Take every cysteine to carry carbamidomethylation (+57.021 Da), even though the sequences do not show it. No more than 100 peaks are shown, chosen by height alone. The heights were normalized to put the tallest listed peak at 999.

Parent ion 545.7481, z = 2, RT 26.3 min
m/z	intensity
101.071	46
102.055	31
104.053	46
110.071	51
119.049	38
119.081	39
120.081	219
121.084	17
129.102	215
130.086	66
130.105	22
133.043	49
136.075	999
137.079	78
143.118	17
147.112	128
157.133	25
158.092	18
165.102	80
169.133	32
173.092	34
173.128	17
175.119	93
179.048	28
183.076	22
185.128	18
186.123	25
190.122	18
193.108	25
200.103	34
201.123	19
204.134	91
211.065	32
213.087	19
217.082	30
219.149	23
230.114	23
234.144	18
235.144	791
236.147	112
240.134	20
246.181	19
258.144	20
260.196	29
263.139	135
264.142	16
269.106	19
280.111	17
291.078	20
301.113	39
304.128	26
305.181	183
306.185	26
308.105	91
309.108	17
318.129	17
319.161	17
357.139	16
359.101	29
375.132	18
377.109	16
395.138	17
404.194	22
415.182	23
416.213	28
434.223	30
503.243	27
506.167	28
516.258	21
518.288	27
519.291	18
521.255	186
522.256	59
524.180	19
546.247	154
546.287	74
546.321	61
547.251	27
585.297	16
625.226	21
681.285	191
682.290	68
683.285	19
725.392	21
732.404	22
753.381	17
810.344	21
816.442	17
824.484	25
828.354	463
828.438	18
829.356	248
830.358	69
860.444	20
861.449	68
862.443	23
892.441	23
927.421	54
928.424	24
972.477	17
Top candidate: YVFCSETGK
ID confidence: 0.99
Molecular formula: C48H71N11O16S | Theoretical neutral mass: 1089.4801 Da | Matched intensity: 73% | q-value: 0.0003 | Protein match: non-specific serine/threonine protein kinase (LOC116293636, A0A6P8HKP4) | Residues: 93-101 | Measured neutral mass: 1089.482 Da | Stretches of unproven order: none
Peak identities: Imm-E = 102.055, Imm-F = 120.081, Imm-F 13C = 121.084, y1-H2O = 129.102, y1-NH3 = 130.086, y1-H2O 13C = 130.105, Imm-C(cam) = 133.043, Imm-Y = 136.075, Imm-Y 13C = 137.079, y1 = 147.112, y2-H2O = 186.123, y2 = 204.134, internal SE = 217.082, a2 = 235.144, a2 13C = 236.147, b2 = 263.139, b2 13C = 264.142, internal FC-CO = 280.111, y3 = 305.181, y3 13C = 306.185, internal FC = 308.105, internal FC 13C = 309.108, internal SET = 318.129, internal CSE-H2O = 359.101, internal CSE = 377.109, internal FCS = 395.138, y4-H2O = 416.213, y4 = 434.223, y5-H2O = 503.243, y5 = 521.255, y5 13C = 522.256, internal FCSE = 524.180, y6 = 681.285, y6 13C = 682.290, y7-H2O = 810.344, y7 = 828.354, y7 13C = 829.356, y7 13C2 = 830.358, y8 = 927.421, y8 13C = 928.424

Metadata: Source organism: Actinia fragacea. Conditions of this sample: material: nematocysts; extract: SDT buffer protein extract, trypsin digest. Enzymatic digestion was performed using trypsin. The peptides were measured on Q Exactive HF.